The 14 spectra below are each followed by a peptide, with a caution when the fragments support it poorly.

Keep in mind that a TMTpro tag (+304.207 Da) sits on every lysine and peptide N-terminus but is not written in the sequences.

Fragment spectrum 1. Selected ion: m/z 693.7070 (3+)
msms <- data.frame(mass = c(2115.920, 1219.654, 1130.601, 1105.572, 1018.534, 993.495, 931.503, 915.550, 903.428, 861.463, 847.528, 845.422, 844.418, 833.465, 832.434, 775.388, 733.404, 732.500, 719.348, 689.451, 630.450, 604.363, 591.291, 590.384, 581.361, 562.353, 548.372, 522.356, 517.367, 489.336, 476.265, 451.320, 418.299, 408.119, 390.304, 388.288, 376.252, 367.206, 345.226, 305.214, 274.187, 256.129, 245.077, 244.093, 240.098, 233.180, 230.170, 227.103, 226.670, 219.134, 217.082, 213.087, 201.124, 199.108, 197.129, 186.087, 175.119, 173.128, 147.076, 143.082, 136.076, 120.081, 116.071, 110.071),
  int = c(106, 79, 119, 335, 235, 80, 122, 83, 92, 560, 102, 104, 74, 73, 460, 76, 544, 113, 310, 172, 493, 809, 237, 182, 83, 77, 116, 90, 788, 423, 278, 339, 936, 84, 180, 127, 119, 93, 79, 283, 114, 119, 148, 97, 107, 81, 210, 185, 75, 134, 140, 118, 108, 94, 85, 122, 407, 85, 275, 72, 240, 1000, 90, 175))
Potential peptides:
  LADEQLSSVIQDMAVR [almost certain]
Ion assignments:
y1	175.119
y2	274.187
y3	345.226
y4	476.265
y5	591.291
y6	719.348
y7	832.434
y8	931.503
y9	1018.534
y10	1105.572
b1	418.299
b2	489.336
b3	604.363
b4	733.404
b5	861.463
b8-H2O	1130.601
a1	390.304
a5	833.465
int LS-CO	173.128
int LS	201.124
int DE-CO	217.082
int QD	244.093
int DE	245.077
cleaved tag	305.214

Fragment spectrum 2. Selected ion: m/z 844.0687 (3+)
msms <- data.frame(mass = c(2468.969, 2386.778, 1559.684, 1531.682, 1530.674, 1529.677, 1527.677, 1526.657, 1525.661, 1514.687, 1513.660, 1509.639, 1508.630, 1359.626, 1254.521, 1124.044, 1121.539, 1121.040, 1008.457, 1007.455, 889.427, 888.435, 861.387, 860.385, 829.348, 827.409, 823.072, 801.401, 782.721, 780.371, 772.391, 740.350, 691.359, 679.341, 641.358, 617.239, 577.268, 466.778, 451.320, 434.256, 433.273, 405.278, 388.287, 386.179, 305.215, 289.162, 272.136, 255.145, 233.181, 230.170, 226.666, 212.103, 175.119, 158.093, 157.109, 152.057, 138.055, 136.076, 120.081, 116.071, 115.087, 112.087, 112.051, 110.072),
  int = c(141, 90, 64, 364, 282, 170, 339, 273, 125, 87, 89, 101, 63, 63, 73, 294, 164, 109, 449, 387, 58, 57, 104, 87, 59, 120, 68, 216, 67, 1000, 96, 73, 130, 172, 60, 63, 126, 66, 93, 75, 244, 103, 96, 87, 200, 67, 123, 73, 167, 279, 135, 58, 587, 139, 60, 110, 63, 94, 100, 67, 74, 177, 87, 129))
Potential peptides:
  EQEIRMGQM(+15.99)AM(+15.99)GGAMGINNR [about even]
  EQEIRM(+15.99)GQMAM(+15.99)GGAMGINNR [less likely]
  EQEIRM(+15.99)GQM(+15.99)AMGGAMGINNR [less likely]
These differ only in where the modification sits.
Ion assignments for the leading candidate:
y1	175.119
y2	289.162
y9	889.427
b1	434.256
b3	691.359
y1-H2O	157.109
y1-NH3	158.093
y2-NH3	272.136
y3-NH3	386.179
R-NH3 immonium	112.087
cleaved tag	305.215

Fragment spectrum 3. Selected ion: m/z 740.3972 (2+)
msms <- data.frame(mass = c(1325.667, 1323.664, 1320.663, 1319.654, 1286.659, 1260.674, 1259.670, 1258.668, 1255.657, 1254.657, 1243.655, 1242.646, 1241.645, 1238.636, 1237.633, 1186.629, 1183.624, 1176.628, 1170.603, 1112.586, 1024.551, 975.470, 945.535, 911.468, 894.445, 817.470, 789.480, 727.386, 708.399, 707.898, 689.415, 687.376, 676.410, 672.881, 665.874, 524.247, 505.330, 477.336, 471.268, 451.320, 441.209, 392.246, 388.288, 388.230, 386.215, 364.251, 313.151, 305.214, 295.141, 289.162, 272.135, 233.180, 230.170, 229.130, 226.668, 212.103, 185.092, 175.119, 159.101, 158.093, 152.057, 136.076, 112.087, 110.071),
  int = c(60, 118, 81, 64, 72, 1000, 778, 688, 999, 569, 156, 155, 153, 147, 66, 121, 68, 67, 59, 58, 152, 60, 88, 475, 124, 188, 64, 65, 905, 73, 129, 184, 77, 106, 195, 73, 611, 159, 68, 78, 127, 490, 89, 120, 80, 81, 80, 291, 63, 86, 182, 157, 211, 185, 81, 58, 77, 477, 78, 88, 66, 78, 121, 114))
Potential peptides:
  SLPSQQM(+15.99)VNR [almost certain]
Ion assignments:
y1	175.119
y2	289.162
y3	388.230
y8	975.470
b1	392.246
b2	505.330
b4	689.415
b5	817.470
b6	945.535
y1-NH3	158.093
y2-NH3	272.135
y4-CH4SO	471.268
y6-CH4SO	727.386
y8-CH4SO	911.468
y9-CH4SO	1024.551
a1	364.251
a2	477.336
a5	789.480
precursor-CH4SO++	708.399
int PSQ-H2O	295.141
int PSQ	313.151
int PSQQ	441.209
R-NH3 immonium	112.087
cleaved tag	305.214

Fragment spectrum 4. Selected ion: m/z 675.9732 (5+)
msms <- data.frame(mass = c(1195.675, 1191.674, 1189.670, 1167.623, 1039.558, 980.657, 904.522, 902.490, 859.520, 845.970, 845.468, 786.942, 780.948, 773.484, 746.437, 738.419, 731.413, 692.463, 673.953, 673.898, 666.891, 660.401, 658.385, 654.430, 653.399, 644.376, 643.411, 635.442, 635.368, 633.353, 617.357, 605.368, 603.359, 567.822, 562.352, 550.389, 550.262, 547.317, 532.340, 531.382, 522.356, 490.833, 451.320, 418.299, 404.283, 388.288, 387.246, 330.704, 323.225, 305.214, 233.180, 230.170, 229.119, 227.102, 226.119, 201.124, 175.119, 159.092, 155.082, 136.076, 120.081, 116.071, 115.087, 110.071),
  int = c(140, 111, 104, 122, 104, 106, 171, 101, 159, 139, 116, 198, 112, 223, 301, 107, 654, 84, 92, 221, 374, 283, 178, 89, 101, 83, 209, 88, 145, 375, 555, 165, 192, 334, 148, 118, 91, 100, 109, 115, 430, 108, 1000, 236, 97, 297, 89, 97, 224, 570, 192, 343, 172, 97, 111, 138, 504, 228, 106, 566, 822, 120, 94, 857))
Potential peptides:
  GRLYPWGVVEVENPEHNDFLKLR [almost certain]
Ion assignments:
y1	175.119
y5	980.657
y5++	490.833
y7++	605.368
y8++	673.898
y9++	738.419
y10++	786.942
b7++	567.822
b8++	617.357
b9++	666.891
b10++	731.413
b11++	780.948
b12++	845.468
b13++	902.490
b9-NH3++	658.385
int VE-CO	201.124
int PE	227.102
int VE	229.119
H immonium	110.071
F immonium	120.081
Y immonium	136.076
W immonium	159.092
cleaved tag	305.214
b12++ 13C	845.970

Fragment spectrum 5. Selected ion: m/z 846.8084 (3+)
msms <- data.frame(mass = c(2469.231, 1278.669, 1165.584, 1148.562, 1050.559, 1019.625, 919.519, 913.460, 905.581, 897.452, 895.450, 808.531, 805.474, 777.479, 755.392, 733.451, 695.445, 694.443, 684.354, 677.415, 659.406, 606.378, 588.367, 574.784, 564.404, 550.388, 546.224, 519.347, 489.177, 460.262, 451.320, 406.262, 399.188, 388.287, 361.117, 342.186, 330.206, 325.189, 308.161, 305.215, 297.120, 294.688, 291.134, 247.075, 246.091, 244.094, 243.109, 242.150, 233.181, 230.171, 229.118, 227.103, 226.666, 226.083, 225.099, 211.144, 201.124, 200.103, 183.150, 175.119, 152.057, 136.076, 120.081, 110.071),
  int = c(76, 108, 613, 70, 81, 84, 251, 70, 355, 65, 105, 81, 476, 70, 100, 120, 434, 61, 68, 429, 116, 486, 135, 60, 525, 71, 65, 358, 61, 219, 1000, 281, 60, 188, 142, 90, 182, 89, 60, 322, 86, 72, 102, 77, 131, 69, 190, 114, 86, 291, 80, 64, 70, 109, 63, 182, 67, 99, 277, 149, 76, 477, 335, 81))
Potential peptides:
  TISAQNMDILQNPLMIK [almost certain]
Ion assignments:
y1	451.320
y2	564.404
y3	695.445
y4	808.531
y5	905.581
y6	1019.625
b1	406.262
b2	519.347
b3	606.378
b4	677.415
b5	805.474
b6	919.519
b7	1050.559
b8	1165.584
b9	1278.669
b3-H2O	588.367
b4-H2O	659.406
b8-NH3	1148.562
a5	777.479
int PL-CO	183.150
int AQ	200.103
int IS	201.124
int PL	211.144
int DI	229.118
int LQ	242.150
int QN	243.109
int NM	246.091
int MD	247.075
int NPL	325.189
int PLM	342.186
int NMD	361.117
int QNMD	489.177
cleaved tag	305.215

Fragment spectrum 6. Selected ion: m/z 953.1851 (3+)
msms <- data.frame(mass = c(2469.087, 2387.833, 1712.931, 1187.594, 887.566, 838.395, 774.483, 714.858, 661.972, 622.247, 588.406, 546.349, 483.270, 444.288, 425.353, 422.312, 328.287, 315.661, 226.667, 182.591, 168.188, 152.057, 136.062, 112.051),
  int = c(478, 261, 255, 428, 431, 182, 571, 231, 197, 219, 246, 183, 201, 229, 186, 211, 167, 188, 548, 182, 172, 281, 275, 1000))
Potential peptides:
  GLLWLLEEEALVPGASEDTLLER [about even]
Ion assignments:
y11	1187.594
b3	588.406
b4	774.483
b5	887.566

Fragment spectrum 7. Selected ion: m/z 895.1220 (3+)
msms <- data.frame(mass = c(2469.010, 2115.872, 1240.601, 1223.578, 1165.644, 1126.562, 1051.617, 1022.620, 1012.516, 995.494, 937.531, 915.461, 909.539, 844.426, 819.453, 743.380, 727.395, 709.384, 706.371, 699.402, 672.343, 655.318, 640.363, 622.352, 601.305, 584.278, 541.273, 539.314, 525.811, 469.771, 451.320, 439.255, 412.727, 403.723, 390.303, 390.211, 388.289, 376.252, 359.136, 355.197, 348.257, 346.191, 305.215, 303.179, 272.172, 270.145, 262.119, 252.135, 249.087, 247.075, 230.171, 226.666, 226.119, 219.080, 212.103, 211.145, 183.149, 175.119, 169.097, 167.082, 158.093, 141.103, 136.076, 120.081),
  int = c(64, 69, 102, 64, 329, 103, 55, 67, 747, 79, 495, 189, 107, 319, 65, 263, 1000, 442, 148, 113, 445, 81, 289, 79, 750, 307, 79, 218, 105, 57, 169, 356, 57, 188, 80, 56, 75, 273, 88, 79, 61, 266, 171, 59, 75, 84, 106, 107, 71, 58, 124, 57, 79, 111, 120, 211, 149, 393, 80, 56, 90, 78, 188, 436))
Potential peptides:
  AYTSPLIDMFNNPATAAPNSQR [almost certain]
Ion assignments:
y1	175.119
y2	303.179
y3	390.211
y5	601.305
y6	672.343
y7	743.380
y8	844.426
y9	915.461
y10	1012.516
y11	1126.562
y12	1240.601
b1	376.252
b2	539.314
b3	640.363
b4	727.395
b6	937.531
b8	1165.644
y1-NH3	158.093
y5-NH3	584.278
y6-NH3	655.318
y10-NH3	995.494
y12-NH3	1223.578
b3-H2O	622.352
b4-H2O	709.384
a1	348.257
a4	699.402
a6	909.539
int PA-CO	141.103
int PA	169.097
int PL-CO	183.149
int PL	211.145
int NP	212.103
int DM-CO	219.080
int DM	247.075
int PAT-H2O	252.135
int FN	262.119
int PAT	270.145
int PLID	439.255
F immonium	120.081
Y immonium	136.076
cleaved tag	305.215

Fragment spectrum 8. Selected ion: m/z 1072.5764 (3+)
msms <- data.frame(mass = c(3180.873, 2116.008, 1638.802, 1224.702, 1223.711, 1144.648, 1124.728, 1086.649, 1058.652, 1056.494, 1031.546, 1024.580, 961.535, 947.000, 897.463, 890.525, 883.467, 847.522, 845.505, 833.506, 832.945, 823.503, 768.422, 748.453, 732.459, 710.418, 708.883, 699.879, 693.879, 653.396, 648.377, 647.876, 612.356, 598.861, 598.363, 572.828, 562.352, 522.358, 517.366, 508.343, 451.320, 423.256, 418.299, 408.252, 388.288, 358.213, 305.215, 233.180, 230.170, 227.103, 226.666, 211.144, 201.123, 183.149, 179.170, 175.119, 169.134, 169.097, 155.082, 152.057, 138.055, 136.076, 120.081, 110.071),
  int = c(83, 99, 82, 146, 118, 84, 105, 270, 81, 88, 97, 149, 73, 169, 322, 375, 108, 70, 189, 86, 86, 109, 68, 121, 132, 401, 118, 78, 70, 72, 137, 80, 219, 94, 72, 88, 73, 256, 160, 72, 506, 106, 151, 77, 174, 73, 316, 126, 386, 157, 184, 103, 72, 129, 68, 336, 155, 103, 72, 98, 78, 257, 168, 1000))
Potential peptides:
  YEKDQGSFTEVVSISNLGMAK [almost certain]
Ion assignments:
y1	451.320
y2	522.358
y3	653.396
y4	710.418
y5	823.503
y7	1024.580
y9	1224.702
b4	1144.648
b4++	572.828
b7++	708.883
b9++	832.945
b10++	897.463
b11++	947.000
b7-H2O++	699.879
F immonium	120.081
Y immonium	136.076
cleaved tag	305.215

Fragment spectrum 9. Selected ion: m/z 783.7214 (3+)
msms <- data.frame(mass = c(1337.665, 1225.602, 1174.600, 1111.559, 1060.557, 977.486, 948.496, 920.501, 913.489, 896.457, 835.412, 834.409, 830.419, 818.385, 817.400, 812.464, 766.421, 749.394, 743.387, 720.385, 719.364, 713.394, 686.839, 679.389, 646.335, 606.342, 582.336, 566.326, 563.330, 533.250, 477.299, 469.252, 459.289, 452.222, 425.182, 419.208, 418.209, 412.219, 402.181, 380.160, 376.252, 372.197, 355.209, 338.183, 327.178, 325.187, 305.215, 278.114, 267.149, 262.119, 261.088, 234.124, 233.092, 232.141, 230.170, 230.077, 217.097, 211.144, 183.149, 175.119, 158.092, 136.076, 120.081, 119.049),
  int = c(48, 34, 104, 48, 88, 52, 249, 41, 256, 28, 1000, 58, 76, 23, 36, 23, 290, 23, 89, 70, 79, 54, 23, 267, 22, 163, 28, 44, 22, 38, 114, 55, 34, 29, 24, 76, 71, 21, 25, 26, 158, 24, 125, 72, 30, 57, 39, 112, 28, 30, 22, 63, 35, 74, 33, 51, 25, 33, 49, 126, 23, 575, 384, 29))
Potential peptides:
  ATENDIYNFFSPLNPM(+15.99)R [almost certain]
Ion assignments:
y1	175.119
y3	419.208
y4	533.250
y5	646.335
y6	743.387
y6++	372.197
y7	830.419
y8	977.486
b1	376.252
b2	477.299
b3	606.342
b4	720.385
b5	835.412
b6	948.496
b7	1111.559
b8	1225.602
y1-NH3	158.092
y3-CH4SO	355.209
y3-NH3	402.181
y4-CH4SO	469.252
y5-CH4SO	582.336
y6-CH4SO	679.389
y7-CH4SO	766.421
y8-CH4SO	913.489
y9-CH4SO	1060.557
y10-CH4SO	1174.600
y11-CH4SO	1337.665
b2-H2O	459.289
b5-H2O	817.400
b5-NH3	818.385
a6	920.501
int PL-CO	183.149
int PL	211.144
int ND	230.077
int NF-CO	234.124
int NF	262.119
int YN	278.114
int PLN	325.187
int SPLN	412.219
int YNF	425.182
F immonium	120.081
Y immonium	136.076
cleaved tag	305.215

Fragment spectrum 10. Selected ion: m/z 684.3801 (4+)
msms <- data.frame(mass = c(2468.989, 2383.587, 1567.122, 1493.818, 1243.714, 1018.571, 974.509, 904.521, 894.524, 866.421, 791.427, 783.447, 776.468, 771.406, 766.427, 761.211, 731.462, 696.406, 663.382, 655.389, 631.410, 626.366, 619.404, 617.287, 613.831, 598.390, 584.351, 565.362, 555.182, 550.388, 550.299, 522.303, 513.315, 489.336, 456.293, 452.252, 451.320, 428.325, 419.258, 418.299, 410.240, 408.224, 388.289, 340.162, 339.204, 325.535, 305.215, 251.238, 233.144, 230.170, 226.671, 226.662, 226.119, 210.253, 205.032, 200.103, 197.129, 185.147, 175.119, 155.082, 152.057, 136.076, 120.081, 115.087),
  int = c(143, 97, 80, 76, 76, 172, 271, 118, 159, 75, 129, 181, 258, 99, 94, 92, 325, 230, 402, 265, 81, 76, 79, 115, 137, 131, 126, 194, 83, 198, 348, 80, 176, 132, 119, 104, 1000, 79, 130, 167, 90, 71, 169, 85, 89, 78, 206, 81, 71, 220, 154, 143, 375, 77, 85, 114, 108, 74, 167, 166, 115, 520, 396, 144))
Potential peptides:
  NMLLQNPQLAYALLQAQVVM(+15.99)R [highly likely]
Ion assignments:
y1	175.119
b1	419.258
b2	550.299
b3	663.382
b4	776.468
b5	904.521
b6	1018.571
y4-CH4SO	456.293
y5-CH4SO	584.351
y6-CH4SO	655.389
y7-CH4SO	783.447
y11-CH4SO	1243.714
a2	522.303
int PQL	339.204
int QNP	340.162
int PQLA	410.240
Y immonium	136.076
cleaved tag	305.215

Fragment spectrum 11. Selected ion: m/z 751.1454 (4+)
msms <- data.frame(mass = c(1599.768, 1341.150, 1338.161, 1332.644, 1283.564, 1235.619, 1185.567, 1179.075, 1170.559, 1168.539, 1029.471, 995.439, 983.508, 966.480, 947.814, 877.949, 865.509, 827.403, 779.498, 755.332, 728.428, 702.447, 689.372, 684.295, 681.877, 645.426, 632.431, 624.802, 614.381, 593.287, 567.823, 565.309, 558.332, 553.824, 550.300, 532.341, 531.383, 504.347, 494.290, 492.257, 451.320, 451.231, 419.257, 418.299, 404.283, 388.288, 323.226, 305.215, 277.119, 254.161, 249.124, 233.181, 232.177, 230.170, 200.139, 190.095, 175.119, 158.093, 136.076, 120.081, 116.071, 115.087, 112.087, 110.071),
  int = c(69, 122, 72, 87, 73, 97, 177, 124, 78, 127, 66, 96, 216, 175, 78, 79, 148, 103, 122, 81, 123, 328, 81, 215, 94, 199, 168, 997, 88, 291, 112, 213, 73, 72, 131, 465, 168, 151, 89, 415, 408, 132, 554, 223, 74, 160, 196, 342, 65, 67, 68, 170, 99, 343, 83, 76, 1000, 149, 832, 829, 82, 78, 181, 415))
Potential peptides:
  NIIGYFEQKDSDNYRVFER [almost certain]
Ion assignments:
y1	175.119
y3	451.231
y4	550.300
y7	983.508
y7++	492.257
y9	1185.567
y9++	593.287
y16++	1179.075
y17++	1235.619
b1	419.257
b2	532.341
b3	645.426
b4	702.447
b5	865.509
y1-NH3	158.093
y5-NH3	689.372
y7-NH3	966.480
y9-NH3	1168.539
y10-NH3	1283.564
y16-NH3++	1170.559
a2	504.347
int FE-CO	249.124
int FE	277.119
R-NH3 immonium	112.087
F immonium	120.081
Y immonium	136.076
cleaved tag	305.215

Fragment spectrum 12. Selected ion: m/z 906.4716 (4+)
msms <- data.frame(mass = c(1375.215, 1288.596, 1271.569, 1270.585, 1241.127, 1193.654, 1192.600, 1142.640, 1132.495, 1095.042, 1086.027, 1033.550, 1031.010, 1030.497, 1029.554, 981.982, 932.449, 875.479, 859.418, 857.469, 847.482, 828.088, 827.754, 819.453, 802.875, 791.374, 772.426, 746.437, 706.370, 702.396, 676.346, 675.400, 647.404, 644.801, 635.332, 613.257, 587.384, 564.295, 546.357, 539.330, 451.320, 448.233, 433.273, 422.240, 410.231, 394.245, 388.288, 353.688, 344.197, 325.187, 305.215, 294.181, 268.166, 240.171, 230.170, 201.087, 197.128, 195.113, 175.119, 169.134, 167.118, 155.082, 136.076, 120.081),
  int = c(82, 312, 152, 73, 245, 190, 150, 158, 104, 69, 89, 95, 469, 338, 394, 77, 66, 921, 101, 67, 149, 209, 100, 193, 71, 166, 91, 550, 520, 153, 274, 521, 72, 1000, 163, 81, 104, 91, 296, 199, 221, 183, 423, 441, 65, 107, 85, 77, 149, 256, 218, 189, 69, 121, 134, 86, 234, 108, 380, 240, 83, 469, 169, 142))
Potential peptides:
  QLEAEPGLPPVQPVFITVDPERDDVEAMAR [almost certain]
Ion assignments:
y1	175.119
y4	448.233
y6	676.346
y7	791.374
y11	1288.596
y11++	644.801
y16++	932.449
y17++	981.982
y21++	1192.600
y22++	1241.127
y22+++	827.754
b1	433.273
b2	546.357
b3	675.400
b4	746.437
b5	875.479
b7	1029.554
b8	1142.640
y11-H2O	1270.585
y11-NH3	1271.569
y19-NH3++	1086.027
b5-H2O	857.469
a3	647.404
a5	847.482
int PG	155.082
int PP-CO	167.118
int PV-CO	169.134
int PP	195.113
int PV	197.128
int EA	201.087
int PGL	268.166
int PPV	294.181
int PVQ	325.187
int PVF	344.197
int PPVQ	422.240
int PERDD	613.257
F immonium	120.081
cleaved tag	305.215
y22+++ 13C	828.088

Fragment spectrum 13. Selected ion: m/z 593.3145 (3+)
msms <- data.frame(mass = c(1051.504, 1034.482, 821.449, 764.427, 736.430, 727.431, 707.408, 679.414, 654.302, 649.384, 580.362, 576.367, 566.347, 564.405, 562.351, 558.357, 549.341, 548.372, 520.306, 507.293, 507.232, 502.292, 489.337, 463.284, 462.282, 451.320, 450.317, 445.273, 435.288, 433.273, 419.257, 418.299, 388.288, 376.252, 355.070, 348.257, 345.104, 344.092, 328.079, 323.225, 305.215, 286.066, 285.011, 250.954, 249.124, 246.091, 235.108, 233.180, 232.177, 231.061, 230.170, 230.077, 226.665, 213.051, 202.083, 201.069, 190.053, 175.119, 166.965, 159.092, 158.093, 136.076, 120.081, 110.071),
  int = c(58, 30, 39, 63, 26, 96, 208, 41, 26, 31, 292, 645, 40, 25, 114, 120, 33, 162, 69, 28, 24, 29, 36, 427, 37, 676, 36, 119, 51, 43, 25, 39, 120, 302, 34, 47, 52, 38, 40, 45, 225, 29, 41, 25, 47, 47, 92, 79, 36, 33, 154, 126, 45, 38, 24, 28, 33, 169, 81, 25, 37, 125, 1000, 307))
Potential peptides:
  ASLMNDDFEK [almost certain]
Ion assignments:
y1	451.320
y2	580.362
y3	727.431
b1	376.252
b2	463.284
b3	576.367
b4	707.408
b5	821.449
b7	1051.504
y2-H2O	562.351
b2-H2O	445.273
b3-H2O	558.357
b7-NH3	1034.482
a1	348.257
a2	435.288
a3	548.372
a4	679.414
int ND-CO	202.083
int ND	230.077
int DD	231.061
int MN	246.091
int NDD	345.104
F immonium	120.081
cleaved tag	305.215

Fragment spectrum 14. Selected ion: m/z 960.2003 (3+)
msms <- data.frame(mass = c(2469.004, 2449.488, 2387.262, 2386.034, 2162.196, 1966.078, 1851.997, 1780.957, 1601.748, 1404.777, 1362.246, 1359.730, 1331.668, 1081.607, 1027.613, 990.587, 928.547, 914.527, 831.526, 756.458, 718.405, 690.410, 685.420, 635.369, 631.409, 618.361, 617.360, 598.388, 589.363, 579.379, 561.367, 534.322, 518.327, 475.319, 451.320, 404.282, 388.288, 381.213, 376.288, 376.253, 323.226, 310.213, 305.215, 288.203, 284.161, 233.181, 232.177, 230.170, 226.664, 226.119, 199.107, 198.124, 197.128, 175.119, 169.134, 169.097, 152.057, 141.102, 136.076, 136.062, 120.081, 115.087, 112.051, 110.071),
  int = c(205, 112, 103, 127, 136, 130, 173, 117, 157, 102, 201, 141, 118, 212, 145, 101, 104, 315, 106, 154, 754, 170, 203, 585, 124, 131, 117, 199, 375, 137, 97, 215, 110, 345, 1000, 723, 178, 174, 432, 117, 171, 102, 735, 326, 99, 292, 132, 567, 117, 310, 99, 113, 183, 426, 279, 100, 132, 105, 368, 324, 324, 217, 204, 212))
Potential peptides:
  VANEPVLAFTQGSPERDALQK [almost certain]
Ion assignments:
y1	451.320
y2	579.379
y10	1404.777
y13	1780.957
y14	1851.997
b1	404.282
b2	475.319
b3	589.363
b4	718.405
b6	914.527
b7	1027.613
y19-NH3	2387.262
a1	376.288
a3	561.367
a4	690.410
int PVL	310.213
F immonium	120.081
cleaved tag	305.215

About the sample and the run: Sample origin: Homo sapiens. LNCaP nuclear lysates treated with RNA ligands; SPROX, TPP or triple helix pulldown; iFASP digestion, TMT 16-plex labelling, offline C18 cleanup; LC-MS/MS on Orbitrap Exploris 480. Sample conditions: strain: LNCaP; material: nuclear lysate. Digestion: trypsin. The instrument was Orbitrap Exploris 480, and the fragmentation method was HCD.